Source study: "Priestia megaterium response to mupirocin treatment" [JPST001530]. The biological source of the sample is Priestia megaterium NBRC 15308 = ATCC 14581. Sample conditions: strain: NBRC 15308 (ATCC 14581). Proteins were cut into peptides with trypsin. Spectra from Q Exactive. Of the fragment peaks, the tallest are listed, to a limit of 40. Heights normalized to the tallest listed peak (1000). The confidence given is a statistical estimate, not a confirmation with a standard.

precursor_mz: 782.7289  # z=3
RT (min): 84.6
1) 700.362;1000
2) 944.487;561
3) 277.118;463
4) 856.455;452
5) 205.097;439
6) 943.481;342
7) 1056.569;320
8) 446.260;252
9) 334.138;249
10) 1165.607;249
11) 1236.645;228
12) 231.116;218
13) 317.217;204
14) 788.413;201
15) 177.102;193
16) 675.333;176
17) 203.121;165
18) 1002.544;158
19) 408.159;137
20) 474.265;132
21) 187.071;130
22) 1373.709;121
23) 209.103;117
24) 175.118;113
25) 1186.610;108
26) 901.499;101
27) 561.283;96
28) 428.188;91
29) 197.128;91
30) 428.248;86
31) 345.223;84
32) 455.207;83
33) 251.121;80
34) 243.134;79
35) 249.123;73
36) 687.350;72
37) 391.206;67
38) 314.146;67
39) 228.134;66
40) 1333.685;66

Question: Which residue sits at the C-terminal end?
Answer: K, that is, lysine.

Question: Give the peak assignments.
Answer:
| m/z | ion |
|---|---|
| 317.217 | y3 +GLK |
| 446.260 | y4 +E |
| 561.283 | y5 +D |
| 675.333 | y6 +N |
| 788.413 | y7 +L |
| 901.499 | y8 +L |
| 1002.544 | y9 +T |
| 1165.607 | y10 +Y |
| 1236.645 | y11 +A |
| 1373.709 | y12 +H |
| 687.350 | y12^2 |
| 205.097 | b2 +FG |
| 334.138 | b3 +E |
| 428.248 | y4-18 |
| 177.102 | a2 |
| 314.146 | int. NQA |
| 428.188 | int. NNQA |

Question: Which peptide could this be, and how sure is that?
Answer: FGELNNQAVHAYTLLNDEGLK
Assignment confidence: 0.99
Runners-up: nothing close

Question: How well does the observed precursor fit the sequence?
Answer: The error is -0.1 ppm, given a calculated m/z of 782.7290.

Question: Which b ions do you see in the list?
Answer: b2 and b3.